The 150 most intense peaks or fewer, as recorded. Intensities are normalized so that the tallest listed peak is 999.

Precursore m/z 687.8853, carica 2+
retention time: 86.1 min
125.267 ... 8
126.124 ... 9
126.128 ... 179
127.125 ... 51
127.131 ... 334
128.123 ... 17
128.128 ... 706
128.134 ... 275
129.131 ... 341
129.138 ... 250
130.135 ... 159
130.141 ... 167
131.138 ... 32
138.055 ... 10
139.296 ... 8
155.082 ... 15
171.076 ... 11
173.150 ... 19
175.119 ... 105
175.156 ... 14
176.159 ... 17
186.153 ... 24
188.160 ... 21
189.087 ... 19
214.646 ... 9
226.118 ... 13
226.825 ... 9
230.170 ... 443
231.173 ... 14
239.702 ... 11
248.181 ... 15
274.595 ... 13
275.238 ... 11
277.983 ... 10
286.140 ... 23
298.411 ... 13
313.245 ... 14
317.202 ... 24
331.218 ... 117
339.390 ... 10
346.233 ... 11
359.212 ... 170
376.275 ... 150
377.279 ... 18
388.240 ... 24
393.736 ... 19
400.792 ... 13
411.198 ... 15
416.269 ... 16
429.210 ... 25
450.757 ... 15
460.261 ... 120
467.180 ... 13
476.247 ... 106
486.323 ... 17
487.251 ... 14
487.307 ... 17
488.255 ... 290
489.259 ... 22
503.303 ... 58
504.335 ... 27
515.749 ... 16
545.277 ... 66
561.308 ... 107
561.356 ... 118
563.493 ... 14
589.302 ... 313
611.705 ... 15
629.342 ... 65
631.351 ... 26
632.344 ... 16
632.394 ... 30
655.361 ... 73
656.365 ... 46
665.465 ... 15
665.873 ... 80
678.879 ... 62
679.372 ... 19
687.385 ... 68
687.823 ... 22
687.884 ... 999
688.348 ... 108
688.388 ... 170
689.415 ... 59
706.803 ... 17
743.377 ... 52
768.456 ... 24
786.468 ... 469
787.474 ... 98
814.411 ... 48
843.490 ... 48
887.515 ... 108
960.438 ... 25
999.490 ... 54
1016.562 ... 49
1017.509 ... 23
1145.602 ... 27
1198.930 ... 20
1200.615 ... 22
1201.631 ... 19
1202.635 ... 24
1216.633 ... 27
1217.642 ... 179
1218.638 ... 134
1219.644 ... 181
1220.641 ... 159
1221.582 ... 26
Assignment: (+229.16)-EETPGAGQK(+229.16)
Confidence: 99%
Modified residues: a TMT 6/10/11-plex tag on the N-terminus and a TMT 6/10/11-plex tag on K9; Chemical formula: C53[13C]8H101N13[15N]2O20; Theoretical neutral mass: 1373.7556 Da; Mass error: +0.3 ppm; Bond coverage: 7 of 8; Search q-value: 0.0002; Source protein: Equilibrative nucleobase transporter 1 (SLC43A3, Q8NBI5); Position in protein: 256-264; Species: Homo sapiens
Annotated peaks: precursor++ (687.88) | reporter ion (128.13) | y6 (786.47) | intact tag (230.17) | reporter ion (129.13) | reporter ion (127.13) | b3 (589.30) | b2 (488.26) | reporter ion (128.13) | reporter ion (129.14) | reporter ion (126.13) | precursor++ M+1 (688.39) | b1 (359.21) | reporter ion (130.14) | reporter ion (130.14) | y1 (376.28) | a2 (460.26) | y3 (561.36) | a1 (331.22) | y7 (887.52) | a3 (561.31) | y6 M+1 (787.47) | precursor-H2O++ (678.88) | b8 (999.49) | b5 (743.38) | reporter ion (127.13) | y8 (1016.56) | b6 (814.41) | reporter ion (131.14) | y4 (632.39) | y2 (504.34) | b2 M+1 (489.26) | precursor-NH3++ (679.37) | y6++ (393.74) | y1 M+1 (377.28) | reporter ion (128.12) | y2-NH3 (487.31) | y2-H2O (486.32) | int(PG) (155.08) | int(PGAGQ) (411.20) | intact tag M+1 (231.17) | int(PGA) (226.12) | reporter ion (126.12)

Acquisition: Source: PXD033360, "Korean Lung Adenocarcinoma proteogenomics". The material is from Homo sapiens. Experimental condition: material: lung tissue; clinical group: never-smoker lung adenocarcinoma without EGFR or ALK alteration; extract: tryptic peptides, high-pH reversed-phase fraction, global proteome; fraction: 16. The peptides result from digestion with trypsin. MS instrument: Q Exactive | fragmentation: HCD.